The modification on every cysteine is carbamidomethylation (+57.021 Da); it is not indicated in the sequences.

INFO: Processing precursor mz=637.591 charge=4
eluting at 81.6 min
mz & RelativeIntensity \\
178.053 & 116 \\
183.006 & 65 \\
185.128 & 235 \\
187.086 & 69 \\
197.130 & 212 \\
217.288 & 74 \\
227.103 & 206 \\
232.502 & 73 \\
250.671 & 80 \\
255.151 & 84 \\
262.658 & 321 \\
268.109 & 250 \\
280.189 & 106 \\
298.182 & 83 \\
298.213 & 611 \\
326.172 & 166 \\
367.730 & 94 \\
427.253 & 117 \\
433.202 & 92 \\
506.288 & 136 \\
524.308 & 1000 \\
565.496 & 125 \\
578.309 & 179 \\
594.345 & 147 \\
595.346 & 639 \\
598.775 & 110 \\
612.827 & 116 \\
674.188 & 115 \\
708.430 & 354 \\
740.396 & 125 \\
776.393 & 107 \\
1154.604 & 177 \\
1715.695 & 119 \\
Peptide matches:
  K[Label:13C(6)15N(2)]IETFLNHYPVESSWIAPELR[Label:13C(6)15N(4)]: 90%
Molecular formula: C106[13C]12H177N23[15N]6O33; Calculated mass: 2546.3288 Da; Species: Homo sapiens; Order taken from the database: K1-Y9, P10-E12, S13-W15
Peak assignments: 185.13 y1; 197.13 int(PV); 227.10 int(PE); 262.66 y4²⁺; 298.21 y2; 326.17 int(PVE); 427.25 y3; 524.31 y4; 595.35 y5; 708.43 y6; 740.40 b12²⁺; 1154.60 b9

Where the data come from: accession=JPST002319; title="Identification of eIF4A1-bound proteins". The sample material stems from Homo sapiens. The digest was prepared with trypsin. The experiment used Q Exactive as its mass spectrometer.